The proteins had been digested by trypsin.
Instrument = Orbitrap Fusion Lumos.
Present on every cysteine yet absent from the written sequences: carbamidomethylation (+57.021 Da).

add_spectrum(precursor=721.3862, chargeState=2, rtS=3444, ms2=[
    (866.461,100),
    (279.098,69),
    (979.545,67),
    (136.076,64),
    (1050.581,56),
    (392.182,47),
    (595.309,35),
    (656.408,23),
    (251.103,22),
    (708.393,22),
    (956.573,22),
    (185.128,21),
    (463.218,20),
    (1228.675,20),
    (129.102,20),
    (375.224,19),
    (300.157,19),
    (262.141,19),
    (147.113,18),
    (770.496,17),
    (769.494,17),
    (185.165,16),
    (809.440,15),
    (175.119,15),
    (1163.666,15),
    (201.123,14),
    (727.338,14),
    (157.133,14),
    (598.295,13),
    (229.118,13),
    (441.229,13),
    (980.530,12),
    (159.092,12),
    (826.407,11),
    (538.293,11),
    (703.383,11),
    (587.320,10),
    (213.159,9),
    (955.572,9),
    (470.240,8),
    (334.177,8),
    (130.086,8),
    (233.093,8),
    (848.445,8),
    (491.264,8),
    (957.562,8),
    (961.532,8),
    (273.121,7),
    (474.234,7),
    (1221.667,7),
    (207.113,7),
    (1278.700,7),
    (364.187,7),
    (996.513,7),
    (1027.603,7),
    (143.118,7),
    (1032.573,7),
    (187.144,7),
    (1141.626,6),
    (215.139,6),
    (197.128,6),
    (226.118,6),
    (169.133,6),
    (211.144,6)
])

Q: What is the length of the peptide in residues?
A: Residue count: 13.

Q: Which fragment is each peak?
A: 147.113 (y1+ +K) | 595.309 (y5+) | 708.393 (y6+ +L) | 809.440 (y7+ +T) | 866.461 (y8+ +G) | 979.545 (y9+ +L) | 1050.581 (y10+ +A) | 1163.666 (y11+ +I) | 1278.700 (y12+ +D) | 279.098 (b2+ +YD) | 392.182 (b3+ +I) | 463.218 (b4+ +A) | 129.102 (y1-H2O+) | 130.086 (y1-NH3+) | 848.445 (y8-H2O+) | 961.532 (y9-H2O+) | 1032.573 (y10-H2O+) | 251.103 (a2+) | 364.187 (a3+) | 157.133 (int(IA-CO)) | 185.128 (int(IA)) | 187.144 (int(TL-CO)) | 197.128 (int(TL-H2O)) | 201.123 (int(DI-CO)) | 215.139 (int(TL)) | 229.118 (int(DI)) | 300.157 (int(DIA)) | 334.177 (int(YLG)) | 136.076 (Imm-Y)

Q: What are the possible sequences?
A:
- YDIALGTLN[Deamidated]YLGK 90%

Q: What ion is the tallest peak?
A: The ion at m/z 866.461 is y8+, corresponding to the last 8 residues (GTLNYLGK), charge 1+.